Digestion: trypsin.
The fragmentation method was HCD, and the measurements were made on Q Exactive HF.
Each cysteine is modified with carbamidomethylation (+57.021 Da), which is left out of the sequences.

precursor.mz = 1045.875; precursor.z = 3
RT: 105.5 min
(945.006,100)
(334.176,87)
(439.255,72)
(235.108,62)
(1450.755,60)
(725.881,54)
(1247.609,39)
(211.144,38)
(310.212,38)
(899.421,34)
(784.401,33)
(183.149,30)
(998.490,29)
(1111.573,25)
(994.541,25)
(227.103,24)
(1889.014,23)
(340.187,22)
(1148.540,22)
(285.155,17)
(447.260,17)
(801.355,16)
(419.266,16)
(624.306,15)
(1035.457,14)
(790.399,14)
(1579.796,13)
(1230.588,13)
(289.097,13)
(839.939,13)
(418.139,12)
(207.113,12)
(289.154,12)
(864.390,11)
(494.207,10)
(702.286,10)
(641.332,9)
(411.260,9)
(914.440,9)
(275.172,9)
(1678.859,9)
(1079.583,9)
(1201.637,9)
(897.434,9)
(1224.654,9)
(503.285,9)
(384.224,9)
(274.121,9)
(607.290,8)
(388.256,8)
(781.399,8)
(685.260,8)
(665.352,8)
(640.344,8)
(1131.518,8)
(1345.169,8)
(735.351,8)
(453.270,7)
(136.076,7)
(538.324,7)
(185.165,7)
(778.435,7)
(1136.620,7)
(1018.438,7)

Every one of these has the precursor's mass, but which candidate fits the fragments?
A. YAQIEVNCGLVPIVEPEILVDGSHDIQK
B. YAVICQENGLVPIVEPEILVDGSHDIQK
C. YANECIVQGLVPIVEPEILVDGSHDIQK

It's B: YAVICQENGLVPIVEPEILVDGSHDIQK. Matching b and y ions: 23 for A, 30 for B and 23 for C.

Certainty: 99%
Peaks accounted for: 136.08 Imm-Y | 183.15 int PI-CO | 207.11 a2 | 211.14 int PI | 227.10 int EP | 235.11 b2 | 274.12 int IC | 275.17 y2 | 285.16 int NGL | 289.10 int CQ | 310.21 int LVP | 334.18 b3 | 340.19 int PEI | 384.22 int NGLV | 388.26 y3 | 418.14 int CQE | 419.27 a4 | 439.26 int PIVE | 447.26 b4 | 453.27 int PEIL | 503.29 y4 | 607.29 b5 | 640.34 y5 | 665.35 int PIVEPE | 725.88 y13++ | 735.35 b6 | 781.40 y14-H2O++ | 784.40 y7 | 790.40 y14++ | 839.94 y15++ | 864.39 b7 | 899.42 y8 | 945.01 y17++ | 994.54 y18++ | 998.49 y9 | 1018.44 b9-NH3 | 1035.46 b9 | 1079.58 y20++ | 1111.57 y10 | 1131.52 b10-NH3 | 1136.62 y21++ | 1148.54 b10 | 1224.65 y11 | 1230.59 b11-NH3 | 1247.61 b11 | 1345.17 y24++ | 1450.76 y13 | 1579.80 y14 | 1678.86 y15 | 1889.01 y17